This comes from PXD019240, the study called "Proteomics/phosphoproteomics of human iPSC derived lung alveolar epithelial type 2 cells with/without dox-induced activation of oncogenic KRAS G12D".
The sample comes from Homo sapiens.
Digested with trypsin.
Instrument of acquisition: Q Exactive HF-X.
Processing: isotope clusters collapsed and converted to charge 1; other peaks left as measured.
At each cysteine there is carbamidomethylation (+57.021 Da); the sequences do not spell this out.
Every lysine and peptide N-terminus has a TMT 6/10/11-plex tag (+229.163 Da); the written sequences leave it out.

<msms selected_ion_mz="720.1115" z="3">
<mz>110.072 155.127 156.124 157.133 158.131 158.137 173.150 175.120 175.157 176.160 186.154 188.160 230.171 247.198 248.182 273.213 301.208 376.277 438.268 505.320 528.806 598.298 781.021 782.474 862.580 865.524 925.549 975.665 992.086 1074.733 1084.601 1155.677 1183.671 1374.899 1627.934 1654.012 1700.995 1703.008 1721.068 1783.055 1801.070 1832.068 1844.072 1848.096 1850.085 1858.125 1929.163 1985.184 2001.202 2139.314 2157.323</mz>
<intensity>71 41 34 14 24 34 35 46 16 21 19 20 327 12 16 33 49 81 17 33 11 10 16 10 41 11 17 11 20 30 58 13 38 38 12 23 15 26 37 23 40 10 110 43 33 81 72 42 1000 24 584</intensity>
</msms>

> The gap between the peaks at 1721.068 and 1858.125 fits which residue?
A residue mass of 137.059, that of histidine (H), matches the observed gap of 137.057.

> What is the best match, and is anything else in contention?
AHCKEVIKEK (confidence 0.99)

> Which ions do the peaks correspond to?
376.277 y1; 505.320 y2; 862.580 y3; 975.665 y4; 1074.733 y5; 781.021 y7^2+; 1721.068 y8; 1858.125 y9; 301.208 b1; 438.268 b2; 598.298 b3; 1084.601 b5; 1183.671 b6; 1654.012 b8; 1783.055 b9; 273.213 a1; 1155.677 a6; 110.072 imm. H; 230.171 whole tag

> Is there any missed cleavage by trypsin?
The missed-cleavage count is 2, with no cut after K4 and K8.

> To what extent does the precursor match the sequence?
With a calculated m/z of 720.1111, the error comes to +0.5 ppm.